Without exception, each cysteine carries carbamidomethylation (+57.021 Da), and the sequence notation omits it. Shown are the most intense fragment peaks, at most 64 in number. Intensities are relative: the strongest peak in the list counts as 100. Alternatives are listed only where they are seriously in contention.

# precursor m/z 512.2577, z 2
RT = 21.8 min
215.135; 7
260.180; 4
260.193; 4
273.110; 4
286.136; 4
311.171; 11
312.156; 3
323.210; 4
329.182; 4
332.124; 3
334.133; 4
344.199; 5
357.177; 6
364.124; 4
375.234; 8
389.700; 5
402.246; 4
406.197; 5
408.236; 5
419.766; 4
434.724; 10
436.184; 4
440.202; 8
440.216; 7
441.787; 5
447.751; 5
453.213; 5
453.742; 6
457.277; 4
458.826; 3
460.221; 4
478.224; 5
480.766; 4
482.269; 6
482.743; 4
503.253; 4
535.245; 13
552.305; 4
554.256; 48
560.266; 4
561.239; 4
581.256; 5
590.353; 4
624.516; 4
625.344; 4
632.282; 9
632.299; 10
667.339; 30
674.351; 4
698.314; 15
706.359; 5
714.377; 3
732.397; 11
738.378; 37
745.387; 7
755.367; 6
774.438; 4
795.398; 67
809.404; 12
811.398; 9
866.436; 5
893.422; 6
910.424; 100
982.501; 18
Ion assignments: 453.213 (y3 +YDR) | 554.256 (y4 +T) | 667.339 (y5 +L) | 738.378 (y6 +A) | 795.398 (y7 +G) | 910.424 (y8 +D) | 286.136 (b3 +IDG) | 357.177 (b4 +A) | 436.184 (y3-NH3) | 329.182 (a4) | 503.253 (precursor-H2O^2+)
Peptide candidates:
  IDGALTYDR, confident, 99%
Modified residues: none; Chemical formula: C44H70N12O16; Backbone bonds with an ion: 6 of 8; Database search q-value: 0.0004; Protein match: Imidazolonepropionase related amidohydrolase (CCNA_02050, A0A0H3C824); Location: 459-467; Species: Caulobacter vibrioides; Measured neutral mass: 1022.501 Da; Cleavage: one end was not made by the enzyme

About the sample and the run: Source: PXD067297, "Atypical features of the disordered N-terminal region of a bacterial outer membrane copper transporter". The specimen is from Caulobacter vibrioides NA1000. The sample: strain: NA1000; medium: PYE. The peptides come from proteins digested with trypsin. Data were collected on timsTOF Pro.